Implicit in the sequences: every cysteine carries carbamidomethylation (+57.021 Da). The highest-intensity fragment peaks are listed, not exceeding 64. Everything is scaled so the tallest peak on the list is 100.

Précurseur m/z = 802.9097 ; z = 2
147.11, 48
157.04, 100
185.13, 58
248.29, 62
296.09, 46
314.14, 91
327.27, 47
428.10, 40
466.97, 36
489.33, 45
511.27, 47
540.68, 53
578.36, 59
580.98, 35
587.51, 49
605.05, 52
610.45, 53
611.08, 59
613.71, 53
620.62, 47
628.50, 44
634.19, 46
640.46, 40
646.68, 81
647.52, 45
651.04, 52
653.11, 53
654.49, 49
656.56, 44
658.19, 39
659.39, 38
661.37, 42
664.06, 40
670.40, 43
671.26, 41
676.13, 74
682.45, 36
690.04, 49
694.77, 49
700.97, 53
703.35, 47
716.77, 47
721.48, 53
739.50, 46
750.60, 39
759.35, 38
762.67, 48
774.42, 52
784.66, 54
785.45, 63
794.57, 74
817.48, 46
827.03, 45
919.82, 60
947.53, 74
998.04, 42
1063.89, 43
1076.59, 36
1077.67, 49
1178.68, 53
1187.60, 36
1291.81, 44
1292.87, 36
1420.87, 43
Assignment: SPENTEGKDGTKLTK
Assignment confidence: secure
Not ruled out: n/a
Formula: C66H113N19O27
Mass error: -0.3 ppm
Backbone bonds with an ion: 9 of 14
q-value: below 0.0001
Observed mass: 1603.805 Da
Assignments:
147.11, 48 y1
157.04, 100 a2
185.13, 58 b2
248.29, 62 y2
296.09, 46 b3-H2O
314.14, 91 b3
327.27, 47 ?
428.10, 40 b4
466.97, 36 ?
489.33, 45 y4
511.27, 47 b5-H2O
540.68, 53 ?
578.36, 59 ?
580.98, 35 ?
587.51, 49 ?
605.05, 52 ?
610.45, 53 ?
611.08, 59 ?
613.71, 53 ?
620.62, 47 ?
628.50, 44 ?
634.19, 46 ?
640.46, 40 ?
646.68, 81 ?
647.52, 45 ?
651.04, 52 ?
653.11, 53 ?
654.49, 49 ?
656.56, 44 ?
658.19, 39 b6
659.39, 38 ?
661.37, 42 ?
664.06, 40 ?
670.40, 43 ?
671.26, 41 ?
676.13, 74 ?
682.45, 36 ?
690.04, 49 ?
694.77, 49 ?
700.97, 53 ?
703.35, 47 ?
716.77, 47 ?
721.48, 53 ?
739.50, 46 ?
750.60, 39 ?
759.35, 38 ?
762.67, 48 y7
774.42, 52 ?
784.66, 54 ?
785.45, 63 ?
794.57, 74 ?
817.48, 46 ?
827.03, 45 ?
919.82, 60 ?
947.53, 74 y9
998.04, 42 ?
1063.89, 43 ?
1076.59, 36 y10
1077.67, 49 ?
1178.68, 53 ?
1187.60, 36 ?
1291.81, 44 y12
1292.87, 36 y12 13C
1420.87, 43 y13

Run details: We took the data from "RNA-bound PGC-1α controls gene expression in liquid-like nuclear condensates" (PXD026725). Sample species: Mus musculus. Digestion of the proteins employed trypsin. Fragments were measured at unit resolution, so match them within 0.5 m/z.